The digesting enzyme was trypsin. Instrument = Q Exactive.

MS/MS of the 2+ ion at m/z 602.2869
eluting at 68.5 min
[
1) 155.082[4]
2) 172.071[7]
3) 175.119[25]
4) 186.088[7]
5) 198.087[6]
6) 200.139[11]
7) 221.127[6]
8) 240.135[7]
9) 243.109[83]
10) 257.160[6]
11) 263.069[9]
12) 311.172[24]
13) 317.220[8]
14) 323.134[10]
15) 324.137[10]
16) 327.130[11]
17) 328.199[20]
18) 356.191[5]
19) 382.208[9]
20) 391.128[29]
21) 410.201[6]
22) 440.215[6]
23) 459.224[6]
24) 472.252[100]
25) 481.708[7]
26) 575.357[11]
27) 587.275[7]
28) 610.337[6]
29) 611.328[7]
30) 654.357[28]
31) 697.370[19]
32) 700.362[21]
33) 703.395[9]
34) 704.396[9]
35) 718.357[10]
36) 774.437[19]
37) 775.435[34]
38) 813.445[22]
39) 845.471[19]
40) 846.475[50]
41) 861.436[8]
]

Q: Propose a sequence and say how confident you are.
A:
1) M[Oxidation]DQILDPAER: 0.99

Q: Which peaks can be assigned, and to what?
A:
| m/z | ion |
|---|---|
| 175.119 | y_1 |
| 472.252 | y_4 |
| 587.275 | y_5 |
| 700.362 | y_6 |
| 813.445 | y_7 |
| 263.069 | b_2 |
| 391.128 | b_3 |
| 327.130 | b_3-64 |
| 440.215 | b_4-64 |
Another precursor seems to contribute: AGNIAAEGSIAVK (2+), giving b_3 243.109, y_3 317.220, b_4 356.191, y_7 703.395, y_8 774.437, y_9 845.471